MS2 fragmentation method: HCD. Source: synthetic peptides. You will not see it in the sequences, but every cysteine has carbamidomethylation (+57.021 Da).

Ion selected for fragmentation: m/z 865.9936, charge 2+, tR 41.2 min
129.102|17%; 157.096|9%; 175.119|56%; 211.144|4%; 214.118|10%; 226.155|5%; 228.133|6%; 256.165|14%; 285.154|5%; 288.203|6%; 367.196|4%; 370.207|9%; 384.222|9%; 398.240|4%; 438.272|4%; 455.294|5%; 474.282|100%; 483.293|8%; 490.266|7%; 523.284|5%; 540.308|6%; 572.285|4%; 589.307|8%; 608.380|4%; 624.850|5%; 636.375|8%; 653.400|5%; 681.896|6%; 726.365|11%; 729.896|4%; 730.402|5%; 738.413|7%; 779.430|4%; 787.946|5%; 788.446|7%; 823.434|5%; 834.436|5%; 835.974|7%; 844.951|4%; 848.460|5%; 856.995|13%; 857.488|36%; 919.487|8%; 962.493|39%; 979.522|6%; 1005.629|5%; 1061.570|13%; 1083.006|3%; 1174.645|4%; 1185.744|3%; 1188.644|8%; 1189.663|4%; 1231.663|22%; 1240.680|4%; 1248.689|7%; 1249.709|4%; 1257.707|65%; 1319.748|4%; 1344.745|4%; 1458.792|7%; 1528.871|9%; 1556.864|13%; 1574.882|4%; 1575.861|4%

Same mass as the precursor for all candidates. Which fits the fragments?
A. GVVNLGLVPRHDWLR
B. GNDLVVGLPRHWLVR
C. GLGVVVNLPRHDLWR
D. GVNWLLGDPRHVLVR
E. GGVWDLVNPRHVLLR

Answer: A
How many b and y ions match? 21 for A, 2 for B, 10 for C, 5 for D and 4 for E.

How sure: 0.99
Explained peaks: 474.282 (y3), 1257.707 (b12), 175.119 (y1), 962.493 (y7-NH3), 857.488 (p-NH3^2), 1231.663 (y10-NH3), 129.102 (a2), 256.165 (b3), 1061.570 (y8-NH3), 1556.864 (b14), 856.995 (p-H2O^2), 726.365 (y5), 214.118 (int(VN)), 384.222 (int(VNLG)), 157.096 (b2), 370.207 (b4), 1528.871 (a14), 589.307 (y4), 636.375 (b7-NH3), 483.293 (b5), 490.266 (y7^2), 1458.792 (y12-NH3), 738.413 (y12^2), 1248.689 (y10), 788.446 (y13^2 isotope), 228.133 (int(NL)), 288.203 (y2), 979.522 (y7), 540.308 (b6), 1005.629 (b10), 787.946 (y13^2), 653.400 (b7), 624.850 (y10^2), 730.402 (y12-NH3^2 isotope), 523.284 (b6-NH3), 285.154 (int(NLG)), 455.294 (a5), 398.240 (int(NLGL)), 779.430 (y13-NH3^2), 1240.680 (b12-NH3), 572.285 (y4-NH3), 729.896 (y12-NH3^2), 1174.645 (y9-NH3), 1344.745 (y11-NH3), 1574.882 (y13)